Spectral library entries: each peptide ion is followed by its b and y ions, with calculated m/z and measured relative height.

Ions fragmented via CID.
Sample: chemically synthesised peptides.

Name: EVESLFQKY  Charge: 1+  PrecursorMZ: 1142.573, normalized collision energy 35
358.161(5) "b3+"
438.235(24) "y3+"
445.193(6) "b4+"
558.277(46) "b5+"
585.303(75) "y4+"
698.387(27) "y5+"
705.345(56) "b6+"
785.419(100) "y6+"
833.404(58) "b7+"
914.462(45) "y7+"
961.499(54) "b8+"
1013.530(23) "y8+"

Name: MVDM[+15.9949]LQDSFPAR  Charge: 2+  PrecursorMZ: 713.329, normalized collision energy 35
231.116(4) "b2+"
246.156(5) "y2+"
343.209(100) "y3+"
346.143(6) "b3+"
467.243(2) "y8++"
490.277(42) "y4+"
493.179(9) "b4+"
540.761(2) "y9++"
577.309(40) "y5+"
598.274(41) "y10++"
606.263(21) "b5+"
647.808(8) "y11++"
692.336(59) "y6+"
734.321(19) "b6+"
820.395(55) "y7+"
849.348(24) "b7+"
933.479(27) "y8+"
936.380(19) "b8+"
1080.514(11) "y9+"
1083.448(61) "b9+"
1180.501(3) "b10+"
1195.541(39) "y10+"
1251.538(7) "b11+"

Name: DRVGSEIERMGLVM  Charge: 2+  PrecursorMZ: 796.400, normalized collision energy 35
521.767(2) "b9++"
615.798(1) "b11++"
644.300(4) "b6+"
672.340(5) "b12++"
706.374(8) "y6+"
721.875(10) "b13++"
738.887(100) "y13++"
757.384(2) "b7+"
835.416(1) "y7+"
886.427(5) "b8+"
948.501(7) "y8+"
1077.543(1) "y9+"
1221.597(4) "y11+"
1320.665(5) "y12+"

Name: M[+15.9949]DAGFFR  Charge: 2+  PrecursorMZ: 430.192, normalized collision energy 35
175.119(10) "y1+"
263.070(50) "b2+"
263.642(4) "y4++"
299.161(3) "y5++"
322.187(43) "y2+"
334.107(54) "b3+"
356.674(4) "y6++"
391.128(8) "b4+"
469.256(19) "y3+"
526.277(100) "y4+"
538.197(10) "b5+"
597.314(66) "y5+"
685.265(4) "b6+"
712.341(15) "y6+"

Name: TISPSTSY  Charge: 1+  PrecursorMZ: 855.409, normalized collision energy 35
370.161(2) "y3+"
486.256(3) "b5+"
554.246(100) "y5+"
587.304(8) "b6+"
641.278(71) "y6+"
674.336(13) "b7+"

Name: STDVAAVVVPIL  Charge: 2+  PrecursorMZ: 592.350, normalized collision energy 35
245.186(3) "y2+"
304.114(1) "b3+"
342.239(42) "y3+"
403.182(3) "b4+"
441.307(100) "y4+"
474.219(8) "b5+"
540.376(48) "y5+"
545.257(72) "b6+"
639.444(85) "y6+"
644.325(43) "b7+"
710.481(8) "y7+"
743.393(97) "b8+"
781.518(6) "y8+"
842.462(43) "b9+"
880.587(1) "y9+"
939.515(4) "b10+"
1052.599(9) "b11+"

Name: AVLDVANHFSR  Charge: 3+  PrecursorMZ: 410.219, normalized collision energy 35
171.113(7) "b2+"
366.183(2) "y6++"
473.230(10) "y8++"
529.773(100) "y9++"

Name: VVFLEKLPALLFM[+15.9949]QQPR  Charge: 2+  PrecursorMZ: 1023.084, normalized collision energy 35
346.213(2) "b3+"
459.297(2) "b4+"
560.303(2) "y9++"
588.339(7) "b5+"
675.324(2) "y5+"
716.434(5) "b6+"
729.419(3) "y12++"
793.940(1) "y13++"
822.393(5) "y6+"
829.518(49) "b7+"
850.482(2) "y14++"
924.016(3) "y15++"
926.571(1) "b8+"
935.477(7) "y7+"
973.550(1) "y16++"
997.608(3) "b9+"
1048.561(3) "y8+"
1110.692(3) "b10+"
1119.598(2) "y9+"
1216.651(100) "y10+"
1223.776(3) "b11+"
1329.735(24) "y11+"
1370.845(2) "b12+"
1457.830(6) "y12+"
1586.872(3) "y13+"
1773.997(2) "b15+"

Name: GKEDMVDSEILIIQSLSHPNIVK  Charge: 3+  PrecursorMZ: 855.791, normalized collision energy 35
246.181(1) "y2+"
315.166(4) "b3+"
330.655(2) "b6++"
354.214(4) "y6++"
359.265(2) "y3+"
388.168(2) "b7++"
397.730(1) "y7++"
430.193(10) "b4+"
431.684(4) "b8++"
454.272(4) "y8++"
473.308(5) "y4+"
496.205(5) "b9++"
497.788(6) "y9++"
552.747(5) "b10++"
561.234(12) "b5+"
570.361(43) "y5+"
609.290(11) "b11++"
618.359(12) "y11++"
660.302(19) "b6+"
665.832(7) "b12++"
674.901(8) "y12++"
707.420(27) "y6+"
722.374(19) "b13++"
731.443(29) "y13++"
775.329(25) "b7+"
786.403(7) "b14++"
787.985(20) "y14++"
794.452(47) "y7+"
829.919(29) "b15++"
862.361(1) "b8+"
886.461(11) "b16++"
896.022(27) "y16++"
907.536(19) "y8+"
929.977(7) "b17++"
953.536(57) "y17++"
991.404(17) "b9+"
994.568(37) "y9+"
998.506(27) "b18++"
1003.070(52) "y18++"
1047.033(8) "b19++"
1068.590(39) "y19++"
1104.488(27) "b10+"
1122.627(28) "y10+"
1126.104(70) "y20++"
1160.596(34) "b21++"
1190.625(100) "y21++"
1210.130(36) "b22++"
1217.572(19) "b11+"
1235.711(24) "y11+"
1254.672(2) "y22++"
1330.656(14) "b12+"
1348.795(11) "y12+"
1443.740(6) "b13+"
1461.879(4) "y13+"
1571.799(1) "b14+"
1858.947(1) "b17+"

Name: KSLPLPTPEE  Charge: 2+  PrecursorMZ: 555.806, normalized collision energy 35
216.134(2) "b2+"
277.103(2) "y2+"
329.218(15) "b3+"
374.156(81) "y3+"
426.271(4) "b4+"
475.203(5) "y4+"
482.279(9) "b9++"
539.355(100) "b5+"
572.256(80) "y5+"
636.408(5) "b6+"
685.340(5) "y6+"
737.456(84) "b7+"
782.393(42) "y7+"
834.508(3) "b8+"
895.477(5) "y8+"
963.551(25) "b9+"

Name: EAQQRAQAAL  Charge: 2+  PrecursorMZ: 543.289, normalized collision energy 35
203.139(7) "y2+"
274.176(6) "y3+"
329.146(2) "b3+"
342.675(1) "b6++"
402.235(4) "y4+"
406.704(2) "b7++"
442.223(19) "b8++"
443.249(8) "y8++"
457.204(1) "b4+"
473.272(3) "y5+"
477.741(100) "b9++"
478.767(3) "y9++"
613.305(3) "b5+"
629.373(3) "y6+"
684.342(5) "b6+"
757.432(4) "y7+"
812.401(14) "b7+"
883.438(10) "b8+"
954.475(2) "b9+"

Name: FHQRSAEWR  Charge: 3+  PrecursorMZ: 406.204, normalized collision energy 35
285.135(31) "b2+"
328.667(3) "b5++"
361.198(16) "y2+"
364.185(4) "b6++"
428.707(10) "b7++"
466.738(100) "y7++"
490.241(2) "y3+"
521.746(2) "b8++"
535.268(27) "y8++"
561.278(1) "y4+"
648.310(2) "y5+"